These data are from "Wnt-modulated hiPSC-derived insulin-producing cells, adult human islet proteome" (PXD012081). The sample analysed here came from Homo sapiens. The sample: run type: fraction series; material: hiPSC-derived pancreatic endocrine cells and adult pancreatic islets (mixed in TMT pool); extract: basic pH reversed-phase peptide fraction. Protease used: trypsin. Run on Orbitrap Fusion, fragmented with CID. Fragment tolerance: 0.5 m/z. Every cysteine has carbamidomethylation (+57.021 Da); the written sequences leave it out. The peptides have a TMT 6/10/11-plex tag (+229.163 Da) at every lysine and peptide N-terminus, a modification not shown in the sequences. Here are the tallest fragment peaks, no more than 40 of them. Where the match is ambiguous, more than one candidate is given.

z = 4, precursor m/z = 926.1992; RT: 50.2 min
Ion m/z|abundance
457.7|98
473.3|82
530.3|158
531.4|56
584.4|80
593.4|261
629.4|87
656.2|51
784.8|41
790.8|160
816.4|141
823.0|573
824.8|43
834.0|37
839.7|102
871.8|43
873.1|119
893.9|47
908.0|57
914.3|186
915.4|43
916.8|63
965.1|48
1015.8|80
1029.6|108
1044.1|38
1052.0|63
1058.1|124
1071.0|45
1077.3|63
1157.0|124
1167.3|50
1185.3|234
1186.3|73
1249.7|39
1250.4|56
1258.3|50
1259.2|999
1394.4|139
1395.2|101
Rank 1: DGEP(+15.99)GDP(+15.99)GEDGKP(+15.99)GDTGPQGFP(+15.99)GTP(+15.99)GDVGPK
Match confidence: 35%
Peaks accounted for: 473.3 is y2+, 530.3 is y3+, 629.4 is y4+, 914.3 is y7+, 457.7 is y7++, 593.4 is y10++, 1029.6 is y19++, 1058.1 is y28+++, 816.4 is b6+, 823.0 is b12++, 908.0 is b14++, 1157.0 is b19++, 1259.2 is b21++, 1394.4 is b24++, 1015.8 is y8+ or b16++, 1185.3 is b20++ or y10+, 915.4 is y7+ isotope